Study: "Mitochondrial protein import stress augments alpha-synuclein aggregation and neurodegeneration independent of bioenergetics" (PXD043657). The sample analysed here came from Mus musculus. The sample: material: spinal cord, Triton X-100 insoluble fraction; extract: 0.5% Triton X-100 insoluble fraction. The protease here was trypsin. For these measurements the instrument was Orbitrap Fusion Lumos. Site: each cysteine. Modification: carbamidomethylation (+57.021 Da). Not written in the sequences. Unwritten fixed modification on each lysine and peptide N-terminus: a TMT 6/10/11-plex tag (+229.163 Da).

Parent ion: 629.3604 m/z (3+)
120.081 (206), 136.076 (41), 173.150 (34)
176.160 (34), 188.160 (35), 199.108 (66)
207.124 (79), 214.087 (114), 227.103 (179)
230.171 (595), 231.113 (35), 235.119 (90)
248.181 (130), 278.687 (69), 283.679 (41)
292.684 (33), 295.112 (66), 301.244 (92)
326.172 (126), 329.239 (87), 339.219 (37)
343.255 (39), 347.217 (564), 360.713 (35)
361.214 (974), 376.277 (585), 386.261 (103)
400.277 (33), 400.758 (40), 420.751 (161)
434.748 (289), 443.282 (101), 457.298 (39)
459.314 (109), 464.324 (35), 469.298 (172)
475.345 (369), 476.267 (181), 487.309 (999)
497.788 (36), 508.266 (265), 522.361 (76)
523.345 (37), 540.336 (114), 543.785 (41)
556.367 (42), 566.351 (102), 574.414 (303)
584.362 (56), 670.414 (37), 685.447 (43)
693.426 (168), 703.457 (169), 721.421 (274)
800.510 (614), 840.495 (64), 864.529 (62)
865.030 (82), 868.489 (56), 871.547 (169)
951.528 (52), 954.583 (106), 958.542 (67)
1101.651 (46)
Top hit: VGTPHFM[Oxidation]APEVVK (very high, 99%)
Modified residues: oxidation on M7
Monoisotopic mass: 1885.0537 Da
Precursor mass error: +3.0 ppm
Share of listed intensity explained: 77%
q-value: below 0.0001
Protein: Peripheral plasma membrane protein CASK (Cask, O70589)
Protein positions: 180-192
Organism: Mus musculus
Neutral mass: 1885.059 Da
Peak assignments:
b3	487.309
b5(2+)	361.214
y5	800.510
tag ion	230.171
y1	376.277
y2	475.345
y3	574.414
b6(2+)	434.748
b5	721.421
b7(2+)	508.266
imm(F)	120.081
PE internal	227.103
b3-18	469.298
y4	703.457
y6	871.547
a5	693.426
PEV internal	326.172
a3	459.314
y7-64	954.583
b2	386.261
b4-18	566.351
a1	301.244
PH internal	235.119
b1	329.239
PH-28 internal	207.124
FM[Oxidation] internal	295.112
TP internal	199.108
a6	840.495
b6	868.489
b4	584.362
b7-64	951.528
y8-64	1101.651
y4-18	685.447
a4	556.367
b8(2+)	543.785
y5(2+)	400.758